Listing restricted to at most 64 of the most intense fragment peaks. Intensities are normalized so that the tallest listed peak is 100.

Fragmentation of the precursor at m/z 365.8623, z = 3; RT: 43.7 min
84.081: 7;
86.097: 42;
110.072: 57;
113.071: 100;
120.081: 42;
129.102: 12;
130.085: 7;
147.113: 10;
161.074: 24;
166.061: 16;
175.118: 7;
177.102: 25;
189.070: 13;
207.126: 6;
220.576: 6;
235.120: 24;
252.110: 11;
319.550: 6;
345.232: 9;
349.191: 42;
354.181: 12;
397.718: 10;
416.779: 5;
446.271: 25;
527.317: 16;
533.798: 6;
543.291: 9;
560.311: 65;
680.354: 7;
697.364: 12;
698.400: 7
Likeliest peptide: GMLPHNTLGR
Reliability: almost certain
Also possible: nothing close
PTMs: none
Formula: C46H78N16O13S
Explained intensity: 55%
Bond coverage: 6 of 9
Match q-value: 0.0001
Protein: Large ribosomal subunit protein uL13 (rplM, A0A0H2UNF0)
Position in protein: 109-118
Organism: Streptococcus pneumoniae
Labelled peaks: 560.311: y5+ | 110.072: immonium H | 86.097: immonium L/I | 349.191: y6++ | 446.271: y4+ | 161.074: a2+ | 235.120: PH internal | 189.070: b2+ | 697.364: y6+ | 252.110: HN internal | 397.718: y7++ | 543.291: y5-NH3+ | 680.354: y6-NH3+ | 175.118: y1+ | 207.126: PH-CO internal

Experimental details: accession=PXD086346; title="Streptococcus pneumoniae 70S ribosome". The sample was taken from Streptococcus pneumoniae TIGR4. The sample: strain: TIGR4; material: purified 70S ribosome; extract: in-gel trypsin digest, three gel slices. Digest: trypsin. Instrument = Q Exactive HF.